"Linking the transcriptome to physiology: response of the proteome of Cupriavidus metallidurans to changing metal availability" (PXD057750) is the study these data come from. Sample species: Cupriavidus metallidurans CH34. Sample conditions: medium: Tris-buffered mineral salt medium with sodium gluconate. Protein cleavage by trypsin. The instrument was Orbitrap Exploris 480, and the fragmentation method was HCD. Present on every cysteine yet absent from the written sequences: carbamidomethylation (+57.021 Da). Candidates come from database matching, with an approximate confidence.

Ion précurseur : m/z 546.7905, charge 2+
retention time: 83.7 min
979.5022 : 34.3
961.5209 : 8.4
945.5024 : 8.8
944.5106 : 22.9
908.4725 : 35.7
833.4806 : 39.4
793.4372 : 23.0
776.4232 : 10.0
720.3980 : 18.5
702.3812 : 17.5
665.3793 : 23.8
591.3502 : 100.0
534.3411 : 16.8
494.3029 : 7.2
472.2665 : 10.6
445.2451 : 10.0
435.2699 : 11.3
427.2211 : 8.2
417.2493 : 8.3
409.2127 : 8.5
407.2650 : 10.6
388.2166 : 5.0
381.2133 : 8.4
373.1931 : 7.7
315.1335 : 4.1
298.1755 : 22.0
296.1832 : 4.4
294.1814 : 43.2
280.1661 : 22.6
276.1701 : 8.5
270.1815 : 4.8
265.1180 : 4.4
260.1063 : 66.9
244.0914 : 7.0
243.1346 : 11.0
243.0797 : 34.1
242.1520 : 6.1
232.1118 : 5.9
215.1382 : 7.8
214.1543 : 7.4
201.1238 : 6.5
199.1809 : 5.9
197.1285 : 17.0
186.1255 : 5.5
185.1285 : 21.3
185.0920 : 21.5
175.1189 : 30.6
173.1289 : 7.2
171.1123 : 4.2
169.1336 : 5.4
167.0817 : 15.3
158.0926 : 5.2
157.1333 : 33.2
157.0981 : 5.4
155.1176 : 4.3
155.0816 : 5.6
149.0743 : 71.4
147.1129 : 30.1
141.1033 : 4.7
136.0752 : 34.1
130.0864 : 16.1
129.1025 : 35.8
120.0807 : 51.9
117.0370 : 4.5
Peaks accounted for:
120.0807,imm F
129.1025,y1-H2O+
130.0864,y1-NH3+
147.1129,y1+
157.0981,int. PS-CO
167.0817,int. PS-H2O
173.1289,int. SI-CO
185.0920,int. PS
201.1238,int. SI
214.1543,int. QI-CO
215.1382,int. IE-CO
232.1118,a2+
242.1520,int. QI
243.0797,b2-NH3+
243.1346,int. IE
260.1063,b2+
276.1701,y2-H2O+
280.1661,int. PSI-H2O
294.1814,y2+
296.1832,y5++
298.1755,int. PSI
373.1931,b3+
407.2650,y3+
417.2493,y7++
427.2211,int. IEPS
445.2451,int. PSIF
472.2665,y8-H2O++
494.3029,y4+
591.3502,y5+
702.3812,y6-H2O+
720.3980,y6+
833.4806,y7+
944.5106,y8-NH3+
961.5209,y8+
Call: MQIEPSIFK
ID confidence: 0.99
Elemental formula: C50H81N11O14S
Calculated mass: 1091.5685 Da
Error: -1.9 ppm
Share of listed intensity explained: 60%
Cleavages seen: 8 of 8
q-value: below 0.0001
Precursor neutral mass: 1091.566 Da
Order taken from the database: none